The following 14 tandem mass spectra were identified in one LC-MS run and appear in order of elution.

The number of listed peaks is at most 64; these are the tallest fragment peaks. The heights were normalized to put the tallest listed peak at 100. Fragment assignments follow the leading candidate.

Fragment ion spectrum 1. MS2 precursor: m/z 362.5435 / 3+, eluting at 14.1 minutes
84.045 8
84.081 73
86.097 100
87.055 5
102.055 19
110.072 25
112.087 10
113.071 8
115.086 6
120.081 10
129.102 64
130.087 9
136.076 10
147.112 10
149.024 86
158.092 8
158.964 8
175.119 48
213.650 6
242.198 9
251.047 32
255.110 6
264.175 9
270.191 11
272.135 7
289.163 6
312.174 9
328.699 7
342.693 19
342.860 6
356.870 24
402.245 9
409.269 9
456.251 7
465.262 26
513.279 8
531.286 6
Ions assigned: 175.119 is y1 +R, 289.163 is y2 +N, 402.245 is y3 +L, 531.286 is y4 +E, 465.262 is y7²⁺ +LRE, 270.191 is b2 +RL, 213.650 is b3²⁺ +R, 342.693 is b5²⁺ +EE, 456.251 is b7²⁺ +LN, 158.092 is y1-NH3, 272.135 is y2-NH3, 513.279 is y4-H2O, 409.269 is b3-NH3, 242.198 is a2, 356.870 is precursor-NH3³⁺, 84.045 is immonium E-H2O, 86.097 is immonium L/I, 87.055 is immonium N, 102.055 is immonium E, 112.087 is immonium R-NH3
Likeliest peptide: RLREELNR
Estimated probability: 99%

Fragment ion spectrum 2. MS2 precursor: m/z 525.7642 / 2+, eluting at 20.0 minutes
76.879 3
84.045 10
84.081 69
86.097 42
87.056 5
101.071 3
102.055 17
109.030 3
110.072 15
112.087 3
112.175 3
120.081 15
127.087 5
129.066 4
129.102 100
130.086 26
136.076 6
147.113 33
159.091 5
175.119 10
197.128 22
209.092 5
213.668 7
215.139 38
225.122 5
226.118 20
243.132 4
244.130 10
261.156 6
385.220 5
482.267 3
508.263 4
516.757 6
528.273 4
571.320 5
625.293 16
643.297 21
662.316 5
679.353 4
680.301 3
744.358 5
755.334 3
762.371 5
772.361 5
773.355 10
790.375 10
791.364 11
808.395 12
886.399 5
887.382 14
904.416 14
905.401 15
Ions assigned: 147.113 is y1 +K, 261.156 is y2 +N, 679.353 is y5 +RDF, 808.395 is y6 +E, 243.132 is b2 +EI, 528.273 is b4 +ER, 790.375 is b6 +DF, 904.416 is b7 +N, 129.102 is y1-H2O, 130.086 is y1-NH3, 244.130 is y2-NH3, 791.364 is y6-NH3, 225.122 is b2-H2O, 625.293 is b5-H2O, 772.361 is b6-H2O, 886.399 is b7-H2O, 887.382 is b7-NH3, 102.055 is a1, 215.139 is a2, 516.757 is precursor-H2O²⁺, 84.045 is immonium E-H2O, 84.081 is immonium K-NH3, 86.097 is immonium L/I, 87.056 is immonium N, 112.087 is immonium R-NH3, 120.081 is immonium F
Likeliest peptide: EIERDFNK
Estimated probability: 99%

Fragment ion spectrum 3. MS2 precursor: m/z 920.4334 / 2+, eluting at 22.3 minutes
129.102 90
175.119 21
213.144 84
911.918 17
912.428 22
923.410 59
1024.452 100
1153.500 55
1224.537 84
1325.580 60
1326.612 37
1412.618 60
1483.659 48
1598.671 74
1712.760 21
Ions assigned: 175.119 is y1 +R, 923.410 is y8, 1024.452 is y9 +T, 1153.500 is y10 +E, 1224.537 is y11 +A, 1325.580 is y12 +T, 1412.618 is y13 +S, 1483.659 is y14 +A, 1598.671 is y15 +D, 911.918 is precursor-NH3²⁺
Likeliest peptide: KLDASTAETSTTNESER
Estimated probability: 99%

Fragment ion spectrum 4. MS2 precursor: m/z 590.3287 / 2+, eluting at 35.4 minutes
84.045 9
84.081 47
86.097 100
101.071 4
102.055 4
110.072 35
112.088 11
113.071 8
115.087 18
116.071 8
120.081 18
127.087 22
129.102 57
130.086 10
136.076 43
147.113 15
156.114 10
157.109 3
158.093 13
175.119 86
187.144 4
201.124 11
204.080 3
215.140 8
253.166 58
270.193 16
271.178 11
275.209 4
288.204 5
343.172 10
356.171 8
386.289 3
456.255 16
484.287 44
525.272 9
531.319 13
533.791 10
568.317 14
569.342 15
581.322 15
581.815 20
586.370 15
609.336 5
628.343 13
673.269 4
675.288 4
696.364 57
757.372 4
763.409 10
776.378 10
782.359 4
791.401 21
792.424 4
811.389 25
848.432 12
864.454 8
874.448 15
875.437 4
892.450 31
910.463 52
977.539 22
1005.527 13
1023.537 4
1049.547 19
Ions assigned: 175.119 is y1 +R, 288.204 is y2 +I, 609.336 is y5 +GYT, 696.364 is y6 +S, 811.389 is y7 +D, 910.463 is y8 +V, 533.791 is y9²⁺ +R, 270.193 is b2 +IR, 484.287 is b4 +VD, 628.343 is b6 +SG, 791.401 is b7 +Y, 892.450 is b8 +T, 1005.527 is b9 +I, 157.109 is y1-H2O, 158.093 is y1-NH3, 271.178 is y2-NH3, 1049.547 is y9-NH3, 525.272 is y9-NH3²⁺, 253.166 is b2-NH3, 874.448 is b8-H2O, 875.437 is b8-NH3, 763.409 is a7, 864.454 is a8, 977.539 is a9, 581.322 is precursor-H2O²⁺, 581.815 is precursor-NH3²⁺, 187.144 is int(TI-CO), 215.140 is int(TI), 86.097 is immonium L/I, 112.088 is immonium R-NH3, 136.076 is immonium Y
Likeliest peptide: IRVDSGYTIR
Estimated probability: 99%

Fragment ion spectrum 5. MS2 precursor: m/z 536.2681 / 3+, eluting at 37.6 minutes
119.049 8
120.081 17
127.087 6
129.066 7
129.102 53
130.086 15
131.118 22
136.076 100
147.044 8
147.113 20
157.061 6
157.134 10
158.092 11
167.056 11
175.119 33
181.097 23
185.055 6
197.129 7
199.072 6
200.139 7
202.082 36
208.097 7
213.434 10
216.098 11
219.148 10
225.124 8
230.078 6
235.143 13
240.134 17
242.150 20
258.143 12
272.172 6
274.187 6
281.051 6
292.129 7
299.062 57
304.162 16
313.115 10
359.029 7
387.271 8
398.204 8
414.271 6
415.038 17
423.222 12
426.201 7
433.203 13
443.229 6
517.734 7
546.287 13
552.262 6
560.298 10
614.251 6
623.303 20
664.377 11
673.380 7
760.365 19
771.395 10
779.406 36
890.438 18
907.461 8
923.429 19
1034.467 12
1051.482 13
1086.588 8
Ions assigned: 147.113 is y1 +K, 423.222 is y3 +FE, 552.262 is y4 +E, 623.303 is y5 +A, 760.365 is y6 +H, 923.429 is y7 +Y, 1051.482 is y8 +Q, 242.150 is b2 +IQ, 443.229 is b4 +SN, 129.102 is y1-H2O, 130.086 is y1-NH3, 258.143 is y2-H2O, 1034.467 is y8-NH3, 517.734 is y8-NH3²⁺, 225.124 is b2-NH3, 426.201 is b4-NH3, 120.081 is immonium F, 136.076 is immonium Y
Likeliest peptide: IQSNIQYHAEFEK
Estimated probability: 99%
Another precursor seems to contribute: YQDNYIVR [z=2] - 175.119 is y1, 274.187 is y2, 292.129 is b2, 387.271 is y3, 664.377 is y5, 779.406 is y6, 907.461 is y7

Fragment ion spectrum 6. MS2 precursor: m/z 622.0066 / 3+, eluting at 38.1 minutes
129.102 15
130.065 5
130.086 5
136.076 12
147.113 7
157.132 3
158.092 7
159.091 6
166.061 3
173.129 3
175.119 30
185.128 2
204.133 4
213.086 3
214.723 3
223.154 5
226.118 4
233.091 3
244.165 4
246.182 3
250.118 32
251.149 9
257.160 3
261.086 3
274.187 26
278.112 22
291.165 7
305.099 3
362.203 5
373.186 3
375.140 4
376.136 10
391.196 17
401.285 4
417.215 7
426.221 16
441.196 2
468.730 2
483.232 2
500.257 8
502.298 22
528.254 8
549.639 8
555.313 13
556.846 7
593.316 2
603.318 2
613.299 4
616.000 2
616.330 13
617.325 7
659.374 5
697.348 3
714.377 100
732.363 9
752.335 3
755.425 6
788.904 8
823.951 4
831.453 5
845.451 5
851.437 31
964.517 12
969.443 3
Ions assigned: 175.119 is y1 +R, 401.285 is y3 +LI, 659.374 is y5 +EE, 556.846 is y9²⁺, 555.313 is y13³⁺, 752.335 is b6, 468.730 is b8²⁺ +LA, 603.318 is b10²⁺ +LR, 732.363 is b12²⁺ +EE, 788.904 is b13²⁺ +L, 845.451 is b14²⁺ +I, 158.092 is y1-NH3, 257.160 is y4-NH3²⁺, 755.425 is y12-NH3²⁺, 823.951 is y13-NH3²⁺, 616.000 is precursor-H2O³⁺, 616.330 is precursor-NH3³⁺
Likeliest peptide: AEHERELALREELIR
Estimated probability: 90%

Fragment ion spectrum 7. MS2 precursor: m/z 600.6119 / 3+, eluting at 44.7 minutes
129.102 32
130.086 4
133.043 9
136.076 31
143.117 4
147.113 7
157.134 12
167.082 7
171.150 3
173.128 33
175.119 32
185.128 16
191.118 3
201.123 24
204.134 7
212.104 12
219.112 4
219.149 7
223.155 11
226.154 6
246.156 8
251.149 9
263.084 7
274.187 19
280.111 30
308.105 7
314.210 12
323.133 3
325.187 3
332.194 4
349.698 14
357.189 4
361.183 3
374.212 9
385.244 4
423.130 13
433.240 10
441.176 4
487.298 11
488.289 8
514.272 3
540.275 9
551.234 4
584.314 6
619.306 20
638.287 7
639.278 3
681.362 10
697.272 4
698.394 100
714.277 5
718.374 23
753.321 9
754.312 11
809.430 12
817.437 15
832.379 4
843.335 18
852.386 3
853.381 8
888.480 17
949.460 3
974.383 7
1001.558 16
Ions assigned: 175.119 is y1 +R, 246.156 is y2 +A, 374.212 is y3 +Q, 487.298 is y4 +L, 698.394 is y6 +PN, 349.698 is y6²⁺, 308.105 is b2 +C[Carbamidomethyl]F, 423.130 is b3 +D, 551.234 is b4 +K, 843.335 is b6 +YE, 974.383 is b7 +M, 357.189 is y3-NH3, 584.314 is y5-NH3, 681.362 is y6-NH3, 809.430 is y7-NH3, 697.272 is b5-NH3, 133.043 is a1, 280.111 is a2, 212.104 is int(PN), 325.187 is int(PNL), 136.076 is immonium Y
Likeliest peptide: C[Carbamidomethyl]FDKYEMQPNLQAR
Estimated probability: 99%
Another precursor seems to contribute: TVIAVVGETGAGK [z=2] - 147.113 is y1, 201.123 is b2, 204.134 is y2, 332.194 is y4, 385.244 is b4, 433.240 is y5, 619.306 is y7, 718.374 is y8, 817.437 is y9, 888.480 is y10, 1001.558 is y11

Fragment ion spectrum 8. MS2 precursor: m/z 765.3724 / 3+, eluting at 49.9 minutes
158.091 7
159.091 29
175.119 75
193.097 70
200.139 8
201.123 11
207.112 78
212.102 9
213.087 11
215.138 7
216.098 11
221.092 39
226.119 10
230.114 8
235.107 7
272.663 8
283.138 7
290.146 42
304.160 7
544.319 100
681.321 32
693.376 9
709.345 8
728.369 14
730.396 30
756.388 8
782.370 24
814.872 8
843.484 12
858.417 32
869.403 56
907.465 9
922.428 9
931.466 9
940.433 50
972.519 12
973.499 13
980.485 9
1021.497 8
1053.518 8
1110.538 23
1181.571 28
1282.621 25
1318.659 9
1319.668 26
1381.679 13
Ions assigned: 175.119 is y1 +R, 290.146 is y2 +D, 681.321 is y5 +YLD, 782.370 is y6 +T, 869.403 is y7 +S, 940.433 is y8 +A, 1053.518 is y9 +L, 1110.538 is y10 +G, 1181.571 is y11 +A, 1282.621 is y12 +T, 1381.679 is y13 +V, 980.485 is y18²⁺, 221.092 is b2 +GY, 158.091 is y1-NH3, 922.428 is y8-H2O, 193.097 is a2, 201.123 is int(VT), 212.102 is int(NP), 213.087 is int(PD), 230.114 is int(TAG)
Likeliest peptide: GYNPDTHKVTAGLASTYLDDR
Estimated probability: 99%

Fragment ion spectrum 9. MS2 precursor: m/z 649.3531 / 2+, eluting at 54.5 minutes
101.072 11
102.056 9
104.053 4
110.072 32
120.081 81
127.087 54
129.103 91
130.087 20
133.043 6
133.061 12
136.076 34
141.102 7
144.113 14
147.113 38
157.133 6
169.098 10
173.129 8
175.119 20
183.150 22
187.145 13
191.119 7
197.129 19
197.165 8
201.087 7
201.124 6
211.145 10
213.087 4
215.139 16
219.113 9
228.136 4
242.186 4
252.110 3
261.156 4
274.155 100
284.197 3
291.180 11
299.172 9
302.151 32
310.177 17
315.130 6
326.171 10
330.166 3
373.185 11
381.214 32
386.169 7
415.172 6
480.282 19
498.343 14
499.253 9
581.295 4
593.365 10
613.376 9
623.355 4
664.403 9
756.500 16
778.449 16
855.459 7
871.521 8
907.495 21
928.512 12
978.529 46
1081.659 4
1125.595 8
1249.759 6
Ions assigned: 147.113 is y1 +K, 261.156 is y2 +N, 855.459 is y7, 215.139 is b2 +IT, 330.166 is b3 +D, 129.103 is y1-H2O, 130.087 is y1-NH3, 197.129 is b2-H2O, 187.145 is a2, 110.072 is immonium H, 133.043 is immonium C(cam)
Likeliest peptide: ITDIAC[Carbamidomethyl]LLHNK
Estimated probability: 90%

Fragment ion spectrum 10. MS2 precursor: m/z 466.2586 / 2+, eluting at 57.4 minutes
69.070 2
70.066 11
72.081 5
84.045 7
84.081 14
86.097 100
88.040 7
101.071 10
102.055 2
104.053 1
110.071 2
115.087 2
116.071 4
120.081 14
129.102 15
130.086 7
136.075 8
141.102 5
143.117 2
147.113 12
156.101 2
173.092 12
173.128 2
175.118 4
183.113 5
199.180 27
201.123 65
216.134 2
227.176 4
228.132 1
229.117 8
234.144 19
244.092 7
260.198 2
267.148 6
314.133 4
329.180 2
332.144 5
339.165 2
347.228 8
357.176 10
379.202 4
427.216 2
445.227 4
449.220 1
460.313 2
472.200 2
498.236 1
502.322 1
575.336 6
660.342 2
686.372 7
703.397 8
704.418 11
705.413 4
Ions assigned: 147.113 is y1 +K, 234.144 is y2 +S, 347.228 is y3 +I, 460.313 is y4 +I, 575.336 is y5 +D, 703.397 is y6 +Q, 229.117 is b2 +DL, 357.176 is b3 +Q, 472.200 is b4 +D, 129.102 is y1-H2O, 130.086 is y1-NH3, 216.134 is y2-H2O, 686.372 is y6-NH3, 339.165 is b3-H2O, 88.040 is a1, 201.123 is a2, 329.180 is a3, 199.180 is int(II-CO), 227.176 is int(II), 244.092 is int(QD), 84.045 is immonium Q-NH3, 84.081 is immonium K-NH3, 86.097 is immonium L/I, 101.071 is immonium Q
Likeliest peptide: DLQDIISK
Estimated probability: 99%

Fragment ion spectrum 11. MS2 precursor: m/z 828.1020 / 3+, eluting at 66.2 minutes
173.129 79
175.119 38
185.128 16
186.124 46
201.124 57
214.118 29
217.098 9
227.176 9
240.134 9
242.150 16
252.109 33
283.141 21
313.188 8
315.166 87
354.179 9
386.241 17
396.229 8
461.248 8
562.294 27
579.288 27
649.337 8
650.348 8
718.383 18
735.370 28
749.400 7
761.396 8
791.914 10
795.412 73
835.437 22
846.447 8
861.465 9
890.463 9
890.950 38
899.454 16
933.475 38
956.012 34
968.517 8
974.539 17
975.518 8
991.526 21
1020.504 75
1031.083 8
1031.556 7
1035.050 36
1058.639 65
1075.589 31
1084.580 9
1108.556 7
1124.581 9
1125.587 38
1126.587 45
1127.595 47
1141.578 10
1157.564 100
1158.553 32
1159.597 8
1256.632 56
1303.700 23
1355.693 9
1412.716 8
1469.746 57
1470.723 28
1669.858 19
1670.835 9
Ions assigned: 175.119 is y1 +R, 461.248 is y4 +GTQ, 562.294 is y5 +T, 718.383 is y7 +GV, 846.447 is y8 +Q, 933.475 is y9 +S, 1020.504 is y10 +S, 1157.564 is y11 +H, 579.288 is y11²⁺, 1256.632 is y12 +V, 1355.693 is y13 +V, 1412.716 is y14 +G, 1469.746 is y15 +G, 735.370 is y15²⁺, 791.914 is y16²⁺ +L, 1669.858 is y17 +S, 835.437 is y17²⁺, 899.454 is y18²⁺ +Q, 956.012 is y19²⁺ +L, 991.526 is y20²⁺ +A, 1035.050 is y21²⁺ +S, 1084.580 is y22²⁺ +V, 1141.578 is y23²⁺ +N, 761.396 is y23³⁺, 201.124 is b2 +SI, 315.166 is b3 +N, 1127.595 is b12, 890.463 is y18-H2O²⁺, 890.950 is y18-NH3²⁺, 396.229 is b4-H2O, 173.129 is a2, 185.128 is int(AL), 186.124 is int(NV-CO), 214.118 is int(NV), 242.150 is int(LQ), 313.188 is int(ALQ)
Likeliest peptide: SINVSALQSLGGVVHSSQGVTGTQR
Estimated probability: 99%

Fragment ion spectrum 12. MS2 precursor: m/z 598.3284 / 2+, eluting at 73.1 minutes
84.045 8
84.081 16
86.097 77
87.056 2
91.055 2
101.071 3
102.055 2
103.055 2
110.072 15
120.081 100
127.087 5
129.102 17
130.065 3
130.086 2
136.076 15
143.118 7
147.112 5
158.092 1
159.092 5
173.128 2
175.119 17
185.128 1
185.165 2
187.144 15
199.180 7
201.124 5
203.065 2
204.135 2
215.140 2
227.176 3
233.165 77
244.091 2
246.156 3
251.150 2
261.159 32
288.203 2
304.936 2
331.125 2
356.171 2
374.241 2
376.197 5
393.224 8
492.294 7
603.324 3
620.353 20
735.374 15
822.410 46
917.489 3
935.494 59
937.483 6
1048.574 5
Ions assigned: 175.119 is y1 +R, 246.156 is y2 +A, 393.224 is y3 +F, 492.294 is y4 +V, 620.353 is y5 +Q, 735.374 is y6 +D, 822.410 is y7 +S, 935.494 is y8 +L, 1048.574 is y9 +L, 261.159 is b2 +FL, 374.241 is b3 +L, 158.092 is y1-NH3, 376.197 is y3-NH3, 603.324 is y5-NH3, 917.489 is y8-H2O, 233.165 is a2, 173.128 is int(LS-CO), 199.180 is int(LL-CO), 201.124 is int(LS), 203.065 is int(SD), 227.176 is int(LL), 244.091 is int(DQ), 331.125 is int(SDQ), 84.045 is immonium Q-NH3, 86.097 is immonium L/I, 101.071 is immonium Q, 120.081 is immonium F
Likeliest peptide: FLLSDQVFAR
Estimated probability: 99%

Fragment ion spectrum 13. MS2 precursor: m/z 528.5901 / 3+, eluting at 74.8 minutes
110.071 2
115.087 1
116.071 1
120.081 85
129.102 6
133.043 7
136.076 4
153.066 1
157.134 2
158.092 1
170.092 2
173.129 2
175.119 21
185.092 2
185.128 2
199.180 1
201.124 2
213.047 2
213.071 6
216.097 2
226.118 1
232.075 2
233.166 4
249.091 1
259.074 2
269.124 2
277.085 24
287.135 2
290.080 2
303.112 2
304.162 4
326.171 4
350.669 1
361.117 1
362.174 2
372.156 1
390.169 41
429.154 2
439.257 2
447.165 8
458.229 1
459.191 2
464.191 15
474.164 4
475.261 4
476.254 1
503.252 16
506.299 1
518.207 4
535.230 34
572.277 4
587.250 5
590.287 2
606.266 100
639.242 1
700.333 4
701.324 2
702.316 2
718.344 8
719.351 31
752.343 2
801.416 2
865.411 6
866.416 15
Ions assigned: 175.119 is y1 +R, 304.162 is y2 +E, 464.191 is y3 +C[Carbamidomethyl], 535.230 is y4 +A, 606.266 is y5 +A, 719.351 is y6 +L, 866.416 is y7 +F, 277.085 is b2 +M[Oxidation]E, 390.169 is b3 +L, 503.252 is b4 +I, 590.287 is b5 +S, 718.344 is b6 +Q, 865.411 is b7 +F, 158.092 is y1-NH3, 287.135 is y2-NH3, 447.165 is y3-NH3, 518.207 is y4-NH3, 702.316 is y6-NH3, 259.074 is b2-H2O, 326.171 is b3-CH4SO, 372.156 is b3-H2O, 439.257 is b4-CH4SO, 572.277 is b5-H2O, 700.333 is b6-H2O, 701.324 is b6-NH3, 801.416 is b7-CH4SO, 249.091 is a2, 362.174 is a3, 475.261 is a4, 157.134 is int(LA-CO), 173.129 is int(IS-CO), 185.128 is int(LA), 201.124 is int(IS), 216.097 is int(SQ), 232.075 is int(AC[Carbamidomethyl]), 290.080 is int(C[Carbamidomethyl]E), 303.112 is int(AAC[Carbamidomethyl]), 361.117 is int(AC[Carbamidomethyl]E), 120.081 is immonium F, 133.043 is immonium C(cam)
Likeliest peptide: M[Oxidation]ELISQFLAAC[Carbamidomethyl]ER
Estimated probability: 99%

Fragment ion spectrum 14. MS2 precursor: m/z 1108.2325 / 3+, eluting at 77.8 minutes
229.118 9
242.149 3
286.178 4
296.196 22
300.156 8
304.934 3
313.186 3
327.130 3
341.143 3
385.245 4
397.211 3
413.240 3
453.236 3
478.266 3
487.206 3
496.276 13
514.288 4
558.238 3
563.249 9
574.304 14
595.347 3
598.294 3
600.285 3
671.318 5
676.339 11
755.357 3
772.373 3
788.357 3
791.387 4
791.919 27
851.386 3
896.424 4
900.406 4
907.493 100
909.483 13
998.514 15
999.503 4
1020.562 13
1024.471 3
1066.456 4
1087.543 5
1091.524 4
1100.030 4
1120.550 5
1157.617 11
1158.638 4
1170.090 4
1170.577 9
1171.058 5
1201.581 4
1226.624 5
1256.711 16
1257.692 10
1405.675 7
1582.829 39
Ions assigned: 907.493 is y7, 1256.711 is y10 +VHI, 1582.829 is y13 +PND, 791.919 is y13²⁺, 998.514 is y17²⁺, 1120.550 is y19²⁺ +ED, 1170.090 is y20²⁺ +V, 1226.624 is y21²⁺ +I, 385.245 is b4, 514.288 is b5 +E, 397.211 is y6-NH3²⁺, 296.196 is b3-H2O, 496.276 is b5-H2O, 595.347 is b6-H2O, 229.118 is int(EV), 242.149 is int(QI), 286.178 is int(TIA), 300.156 is int(AEV), 327.130 is int(DPN), 413.240 is int(IAEV), 487.206 is int(EVEE), 676.339 is int(PNDVHI)
Likeliest peptide: VTIAEVEEIVEDGQIDPNDVHIPHVYVHR
Estimated probability: 90%

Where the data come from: The sample is from Dreissena polymorpha. Proteins were cut into peptides with trypsin. Spectra from Q Exactive.